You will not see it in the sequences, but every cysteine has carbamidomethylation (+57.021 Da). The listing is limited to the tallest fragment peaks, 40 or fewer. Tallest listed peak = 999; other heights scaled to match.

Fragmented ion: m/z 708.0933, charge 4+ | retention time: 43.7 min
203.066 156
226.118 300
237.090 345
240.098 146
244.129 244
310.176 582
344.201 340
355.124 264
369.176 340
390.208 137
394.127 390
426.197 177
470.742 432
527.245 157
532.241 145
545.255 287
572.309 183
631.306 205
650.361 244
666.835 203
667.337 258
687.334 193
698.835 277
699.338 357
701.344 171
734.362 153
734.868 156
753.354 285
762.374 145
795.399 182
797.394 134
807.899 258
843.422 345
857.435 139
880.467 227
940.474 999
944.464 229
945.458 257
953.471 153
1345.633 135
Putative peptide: SDDKVTLEERLDKACEPGVDYVYK (0.90)
Modifications: only the fixed ones | Molecular formula: C122H193N31O44S | Monoisotopic mass: 2828.3538 Da
Assignments: 310.18 [y2]; 572.31 [y4]; 687.33 [y5]; 843.42 [y7]; 940.47 [y8]; 470.74 [y8++]; 762.37 [y19+++]; 795.40 [y20+++]; 203.07 [b2]; 545.26 [b5]; 701.34 [b12++]; 753.35 [b20+++]; 527.25 [b5-H2O]; 244.13 [internal DK]; 369.18 [internal PGVD]; 532.24 [internal PGVDY]; 631.31 [internal PGVDYV]

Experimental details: organism=Homo sapiens. Sample details: strain: MDA-MB-231; material: conditioned medium (secretome); method: SILAC, Q Exactive. The proteins underwent trypsin digestion. Note that fragmentation was by HCD.